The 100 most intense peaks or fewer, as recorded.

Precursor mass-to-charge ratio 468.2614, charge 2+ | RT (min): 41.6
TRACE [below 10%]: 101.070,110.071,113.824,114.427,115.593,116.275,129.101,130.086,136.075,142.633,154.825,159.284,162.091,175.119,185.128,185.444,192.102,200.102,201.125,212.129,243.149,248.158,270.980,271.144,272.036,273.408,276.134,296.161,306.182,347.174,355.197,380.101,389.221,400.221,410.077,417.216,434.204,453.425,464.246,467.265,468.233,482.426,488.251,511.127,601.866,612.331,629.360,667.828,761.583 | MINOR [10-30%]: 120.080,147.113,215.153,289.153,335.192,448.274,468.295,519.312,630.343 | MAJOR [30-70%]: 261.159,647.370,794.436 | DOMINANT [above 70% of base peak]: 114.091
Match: (ac)-VFQALSTK
Probability: 99%
Modified residues: acetylation on the N-terminus | Calculated monoisotopic mass: 934.5124 Da | Backbone bonds with an ion: 7 of 7 | Protein's organism: Homo sapiens | Precursor neutral mass: 934.508 Da
Assigned peaks:
147.113: y1
248.158: y2
335.192: y3
448.274: y4
519.312: y5
647.370: y6
794.436: y7
289.153: b2
417.216: b3
488.251: b4
129.101: y1-H2O
130.086: y1-NH3
629.360: y6-H2O
630.343: y6-NH3
271.144: b2-H2O
114.091: a1
261.159: a2
389.221: a3
185.128: internal AL
200.102: internal QA
201.125: internal LS
276.134: internal FQ
400.221: internal QALS
101.070: Imm-Q
120.080: Imm-F

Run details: Sampled organism(s): Homo sapiens. The protease used was trypsin. Fragmentation by HCD.